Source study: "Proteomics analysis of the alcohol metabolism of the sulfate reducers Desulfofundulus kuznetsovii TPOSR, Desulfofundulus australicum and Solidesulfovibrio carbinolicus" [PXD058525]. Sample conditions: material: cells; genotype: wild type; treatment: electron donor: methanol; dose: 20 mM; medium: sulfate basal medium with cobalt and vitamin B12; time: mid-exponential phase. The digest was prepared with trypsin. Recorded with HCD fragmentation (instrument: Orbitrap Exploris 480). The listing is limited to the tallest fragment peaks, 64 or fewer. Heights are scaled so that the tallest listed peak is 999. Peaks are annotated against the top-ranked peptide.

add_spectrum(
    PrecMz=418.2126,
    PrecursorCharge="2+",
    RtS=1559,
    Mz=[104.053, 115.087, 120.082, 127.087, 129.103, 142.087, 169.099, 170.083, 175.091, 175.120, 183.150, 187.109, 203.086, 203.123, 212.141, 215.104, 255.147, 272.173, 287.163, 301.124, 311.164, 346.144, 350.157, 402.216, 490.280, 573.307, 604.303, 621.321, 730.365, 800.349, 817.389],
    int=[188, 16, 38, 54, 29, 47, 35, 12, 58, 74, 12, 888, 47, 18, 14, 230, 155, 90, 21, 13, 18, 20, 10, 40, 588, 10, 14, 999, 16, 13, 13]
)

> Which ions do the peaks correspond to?
175.120 y1 +R, 272.173 y2 +P, 490.280 y4 +AF, 621.321 y5 +M, 311.164 y5++, 215.104 b2 +DV, 346.144 b3 +M, 255.147 y2-NH3, 402.216 y3-NH3, 187.109 a2, 175.091 internal MA-CO, 203.086 internal MA, 350.157 internal MAF, 104.053 imm M, 120.082 imm F

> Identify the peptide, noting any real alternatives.
DVMAFPR 0.98

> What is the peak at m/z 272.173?
m/z 272.173 is labelled y2, which refers to the last 2 residues (PR), charge 1+.